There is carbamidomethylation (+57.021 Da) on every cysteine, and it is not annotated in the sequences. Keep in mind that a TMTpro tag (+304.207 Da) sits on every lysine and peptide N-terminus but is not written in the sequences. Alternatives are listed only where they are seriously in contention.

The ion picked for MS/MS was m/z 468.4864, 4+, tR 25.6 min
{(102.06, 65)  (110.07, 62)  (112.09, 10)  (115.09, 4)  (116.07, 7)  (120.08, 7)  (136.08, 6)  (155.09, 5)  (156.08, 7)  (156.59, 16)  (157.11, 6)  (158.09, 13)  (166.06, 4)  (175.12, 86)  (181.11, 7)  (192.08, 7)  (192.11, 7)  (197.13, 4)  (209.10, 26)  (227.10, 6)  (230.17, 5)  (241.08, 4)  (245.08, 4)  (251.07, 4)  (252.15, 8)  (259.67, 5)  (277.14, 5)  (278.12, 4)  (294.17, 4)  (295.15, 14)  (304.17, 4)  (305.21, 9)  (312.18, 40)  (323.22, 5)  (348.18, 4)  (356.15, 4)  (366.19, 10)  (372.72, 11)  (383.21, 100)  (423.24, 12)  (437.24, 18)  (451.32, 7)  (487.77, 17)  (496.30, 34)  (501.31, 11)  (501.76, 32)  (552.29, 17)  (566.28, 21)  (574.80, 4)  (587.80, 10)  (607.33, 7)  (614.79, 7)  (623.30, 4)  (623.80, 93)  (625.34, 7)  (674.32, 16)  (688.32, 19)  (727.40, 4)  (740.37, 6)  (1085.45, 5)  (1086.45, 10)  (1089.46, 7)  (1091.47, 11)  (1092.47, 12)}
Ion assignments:
175.12  y1
312.18  y2
156.59  y2^2
383.21  y3
192.11  y3^2
496.30  y4
625.34  y5
740.37  y6
259.67  b2^2
372.72  b4^2
437.24  b5^2
501.76  b6^2
566.28  b7^2
623.80  b8^2
688.32  b9^2
157.11  y1-H2O
158.09  y1-NH3
294.17  y2-H2O
295.15  y2-NH3
366.19  y3-NH3
607.33  y5-H2O
304.17  y5-H2O^2
501.31  b2-NH3
727.40  b4-NH3
614.79  b8-H2O^2
181.11  int. AH-CO
209.10  int. AH
227.10  int. PE
245.08  int. ED
356.15  int. PEE
102.06  Imm-E
110.07  Imm-H
112.09  Imm-R-NH3
305.21  intact tag
Best match: GRPEEEEDELAHR
Match confidence: firm
Other possibilities: none found
PTMs: only the fixed ones; Theoretical neutral mass: 1869.9142 Da; Mass error: +1.2 ppm; Bond coverage: 10 of 12; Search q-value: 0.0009; Protein match: Oxygen-dependent coproporphyrinogen-III oxidase, mitochondrial (CPOX, P36551); Residues: 114-126; Neutral mass: 1869.916 Da; Cleavage: one end was not made by the enzyme; Order not shown by the fragments: G1-R2, P3-E4

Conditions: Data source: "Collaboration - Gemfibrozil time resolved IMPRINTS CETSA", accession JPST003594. organism=Homo sapiens. Experimental condition: strain: PC3; fraction: 12. Peptides were generated by digestion with trypsin. Instrument: Q Exactive (fragmentation by HCD).